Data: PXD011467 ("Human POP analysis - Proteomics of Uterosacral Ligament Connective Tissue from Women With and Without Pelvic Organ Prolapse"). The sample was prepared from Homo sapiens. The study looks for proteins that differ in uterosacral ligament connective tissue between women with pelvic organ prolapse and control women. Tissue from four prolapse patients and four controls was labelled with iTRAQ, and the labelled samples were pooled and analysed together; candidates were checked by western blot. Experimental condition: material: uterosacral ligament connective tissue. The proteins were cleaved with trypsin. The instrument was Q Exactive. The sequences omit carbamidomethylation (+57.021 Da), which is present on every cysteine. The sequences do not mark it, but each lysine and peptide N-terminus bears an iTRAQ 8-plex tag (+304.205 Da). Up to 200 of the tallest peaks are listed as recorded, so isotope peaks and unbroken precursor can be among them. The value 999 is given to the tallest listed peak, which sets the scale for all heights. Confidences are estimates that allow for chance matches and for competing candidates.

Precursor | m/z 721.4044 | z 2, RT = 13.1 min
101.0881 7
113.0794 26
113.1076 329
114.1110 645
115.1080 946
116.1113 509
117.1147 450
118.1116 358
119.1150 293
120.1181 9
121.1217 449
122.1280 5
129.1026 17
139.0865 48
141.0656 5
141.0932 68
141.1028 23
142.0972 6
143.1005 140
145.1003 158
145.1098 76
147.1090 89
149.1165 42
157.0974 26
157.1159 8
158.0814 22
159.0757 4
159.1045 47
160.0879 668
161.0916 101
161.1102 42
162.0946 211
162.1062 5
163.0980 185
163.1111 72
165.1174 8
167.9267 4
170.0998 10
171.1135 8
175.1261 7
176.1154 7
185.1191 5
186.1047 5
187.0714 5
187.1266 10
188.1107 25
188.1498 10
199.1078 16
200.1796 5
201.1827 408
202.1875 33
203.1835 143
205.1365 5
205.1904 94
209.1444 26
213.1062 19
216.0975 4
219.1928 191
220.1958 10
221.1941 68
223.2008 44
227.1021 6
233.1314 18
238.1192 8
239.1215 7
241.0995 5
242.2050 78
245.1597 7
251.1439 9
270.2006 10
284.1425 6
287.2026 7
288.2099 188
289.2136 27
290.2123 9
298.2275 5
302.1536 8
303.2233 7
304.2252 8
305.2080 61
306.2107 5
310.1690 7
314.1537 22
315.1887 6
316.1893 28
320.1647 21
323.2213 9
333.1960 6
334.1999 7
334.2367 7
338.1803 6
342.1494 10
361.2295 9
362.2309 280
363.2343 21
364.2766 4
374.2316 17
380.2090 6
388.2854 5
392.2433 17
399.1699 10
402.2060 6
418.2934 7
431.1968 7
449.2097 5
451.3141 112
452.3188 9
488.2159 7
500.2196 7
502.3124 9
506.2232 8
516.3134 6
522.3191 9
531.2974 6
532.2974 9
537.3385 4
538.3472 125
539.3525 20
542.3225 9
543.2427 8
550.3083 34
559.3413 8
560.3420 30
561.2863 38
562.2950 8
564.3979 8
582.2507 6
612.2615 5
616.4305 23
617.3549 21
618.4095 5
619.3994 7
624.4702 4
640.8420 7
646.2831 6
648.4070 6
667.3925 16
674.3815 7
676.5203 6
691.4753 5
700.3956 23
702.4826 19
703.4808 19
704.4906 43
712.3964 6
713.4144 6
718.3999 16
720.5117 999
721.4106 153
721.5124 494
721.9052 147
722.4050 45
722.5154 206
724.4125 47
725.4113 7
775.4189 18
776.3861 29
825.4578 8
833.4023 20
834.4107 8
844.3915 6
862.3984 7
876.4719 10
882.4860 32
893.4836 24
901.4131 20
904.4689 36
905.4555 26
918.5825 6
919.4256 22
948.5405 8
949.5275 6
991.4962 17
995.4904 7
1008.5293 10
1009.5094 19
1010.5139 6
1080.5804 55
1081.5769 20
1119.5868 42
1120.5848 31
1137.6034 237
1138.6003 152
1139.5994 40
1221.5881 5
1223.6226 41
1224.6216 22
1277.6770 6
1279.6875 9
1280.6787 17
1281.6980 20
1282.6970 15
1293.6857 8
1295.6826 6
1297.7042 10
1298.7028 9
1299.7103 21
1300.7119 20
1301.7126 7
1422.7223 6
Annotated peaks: reporter ion (113.1076), reporter ion (114.1110), reporter ion (115.1080), reporter ion (116.1113), reporter ion (117.1147), reporter ion (118.1116), reporter ion (119.1150), reporter ion (120.1181), reporter ion (121.1217), a1+ (334.2367), b1+ (362.2309), b1+ isotope (363.2343), y1+ (451.3141), y1+ isotope (452.3188), y2+ (538.3472), y2+ isotope (539.3525), b3-H2O+ (542.3225), b3+ (560.3420), b4+ (617.3549), y3+ (667.3925), b5-H2O+ (700.3956), prec-H2O++ (712.3964), b5+ (718.3999), prec++ (721.4106), y4+ (724.4125), y4+ isotope (725.4113), b6+ (775.4189), y5+ (825.4578), a7+ (876.4719), y6+ (882.4860), b7+ (904.4689), b8+ (991.4962), y8+ (1080.5804), y8+ isotope (1081.5769)
Candidate: GPTGTGESK
P(correct): 99%
Chemical formula: C47[13C]14H104N16[15N]2O21
Monoisotopic mass: 1440.8034 Da
Precursor mass error: -6.3 ppm
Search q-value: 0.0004
Precursor neutral mass: 1440.794 Da
Specificity: one end was not made by the enzyme